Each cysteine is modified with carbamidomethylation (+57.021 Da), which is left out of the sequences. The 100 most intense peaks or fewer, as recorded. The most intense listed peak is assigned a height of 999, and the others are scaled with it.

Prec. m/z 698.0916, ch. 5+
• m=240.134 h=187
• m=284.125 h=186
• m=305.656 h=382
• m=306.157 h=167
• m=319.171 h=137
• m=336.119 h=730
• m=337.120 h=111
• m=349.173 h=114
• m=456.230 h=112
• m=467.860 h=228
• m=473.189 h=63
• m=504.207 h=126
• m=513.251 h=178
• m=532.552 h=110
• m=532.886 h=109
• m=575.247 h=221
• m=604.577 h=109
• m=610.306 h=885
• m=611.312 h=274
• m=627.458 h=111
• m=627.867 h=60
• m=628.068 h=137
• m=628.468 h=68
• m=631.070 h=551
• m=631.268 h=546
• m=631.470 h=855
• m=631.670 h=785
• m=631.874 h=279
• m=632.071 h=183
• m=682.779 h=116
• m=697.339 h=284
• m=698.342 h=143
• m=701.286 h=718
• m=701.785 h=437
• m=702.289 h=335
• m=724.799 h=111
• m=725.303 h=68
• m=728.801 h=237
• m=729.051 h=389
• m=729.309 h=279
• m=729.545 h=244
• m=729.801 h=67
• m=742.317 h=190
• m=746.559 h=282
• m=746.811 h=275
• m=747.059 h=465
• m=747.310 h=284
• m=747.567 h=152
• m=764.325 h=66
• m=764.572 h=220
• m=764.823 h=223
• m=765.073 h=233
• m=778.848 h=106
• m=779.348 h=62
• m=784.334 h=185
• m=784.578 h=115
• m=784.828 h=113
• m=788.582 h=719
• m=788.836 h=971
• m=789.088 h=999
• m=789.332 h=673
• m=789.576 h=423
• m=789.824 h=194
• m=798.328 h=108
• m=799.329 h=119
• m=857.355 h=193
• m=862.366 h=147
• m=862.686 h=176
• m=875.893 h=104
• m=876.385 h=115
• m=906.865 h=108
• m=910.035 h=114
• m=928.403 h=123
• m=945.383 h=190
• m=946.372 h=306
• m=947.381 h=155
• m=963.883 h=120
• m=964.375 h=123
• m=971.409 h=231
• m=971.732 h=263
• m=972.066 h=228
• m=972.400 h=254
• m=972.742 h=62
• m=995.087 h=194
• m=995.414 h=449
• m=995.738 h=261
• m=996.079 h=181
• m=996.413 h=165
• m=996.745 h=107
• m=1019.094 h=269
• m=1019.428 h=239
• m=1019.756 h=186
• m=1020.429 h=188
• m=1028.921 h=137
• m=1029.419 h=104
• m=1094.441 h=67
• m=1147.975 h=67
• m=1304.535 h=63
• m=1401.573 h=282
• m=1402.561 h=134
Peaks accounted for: y3 +SGR (319.171), y4 +H (456.230), y5 +G (513.251), y6 +P (610.306), y6^2+ (305.656), y7^2+ +S (349.173), y8 +C (857.355), y9 +A (928.403), y13 (1401.573), y13^2+ (701.286), y13^3+ (467.860), y15^2+ +GH (798.328), y15^3+ (532.552), y17^3+ +TD (604.577), y18^2+ +D (963.883), y23^3+ (862.366), y27^3+ (971.409), y28^3+ +A (995.087), y30^5+ +PA (631.070), b3 +YGD (336.119), b5 +PA (504.207), b6 +A (575.247), y15-NH3^2+ (789.824), b8-H2O (742.317), internal PAA (240.134), internal DPA (284.125), y6^2+ isotope (306.157), b3 isotope (337.120), y15^3+ isotope (532.886), y6 isotope (611.312), y30^5+ isotope (631.268), y30^5+ 2nd isotope (631.470), y30^5+ 3rd isotope (631.670), y13^2+ isotope (701.785), y13^2+ 2nd isotope (702.289), y28^3+ isotope (995.414)
Ranked matches:
- YGDPAAGQAAHTCFLDTDGHPTCDACSPGHSGR | secure
Modified residues: only the fixed ones
Chemical formula: C142H208N46O52S3
Theoretical neutral mass: 3485.4208 Da
Error: +0.2 ppm
Share of listed intensity explained: 44%
Protein: Basement membrane-specific heparan sulfate proteoglycan core protein (HSPG2, P98160)
Order taken from the database: Y1-D3, P4-A5, G7-A10, H11-L15, T17-D18, G19-H20, P21-D24, S31-R33

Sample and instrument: Organism of origin: Homo sapiens. Experimental condition: strain: OVCAR433; material: exosomes from cell culture; health: epithelial ovarian cancer; method: Q Exactive LC-MS/MS. Fragmentation by HCD.